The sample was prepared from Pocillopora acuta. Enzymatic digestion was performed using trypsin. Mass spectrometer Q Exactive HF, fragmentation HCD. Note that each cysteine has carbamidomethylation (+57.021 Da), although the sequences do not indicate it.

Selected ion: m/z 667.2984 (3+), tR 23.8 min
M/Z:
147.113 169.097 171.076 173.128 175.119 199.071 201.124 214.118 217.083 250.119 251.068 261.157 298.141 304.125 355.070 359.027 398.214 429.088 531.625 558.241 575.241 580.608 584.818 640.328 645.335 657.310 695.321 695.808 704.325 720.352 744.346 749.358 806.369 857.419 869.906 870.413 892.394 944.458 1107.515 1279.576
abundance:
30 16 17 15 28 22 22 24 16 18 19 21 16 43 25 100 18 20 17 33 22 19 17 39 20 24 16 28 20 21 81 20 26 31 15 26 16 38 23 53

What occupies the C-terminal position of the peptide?
K, that is, lysine.

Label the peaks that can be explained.
147.113: y_1
261.157: y_3
398.214: y_4
558.241: y_5
657.310: y_6
744.346: y_7
857.419: y_8
944.458: y_9
1107.515: y_10
1279.576: y_12
704.325: y_13²⁺
892.394: y_16²⁺
217.083: b_2
695.321: y_13-H2O²⁺
695.808: y_13-NH3²⁺
199.071: b_2-H2O
298.141: b_3-H2O
575.241: b_5-H2O
173.128: int SL-CO
201.124: int SL
214.118: int VN

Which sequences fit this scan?
ESVNYQGDYSLSVCHGGK - 0.99

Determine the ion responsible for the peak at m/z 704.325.
m/z 704.325 = y_13²⁺; the last 13 residues (QGDYSLSVCHGGK), charge 2+.

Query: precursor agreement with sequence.
The expected m/z is 667.2987, making the error -0.4 ppm.

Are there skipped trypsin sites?
None.

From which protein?
Tyrosine-protein kinase (pdam_00000206, A0A3M6UWW8, Pocillopora damicornis), residues 131 to 148.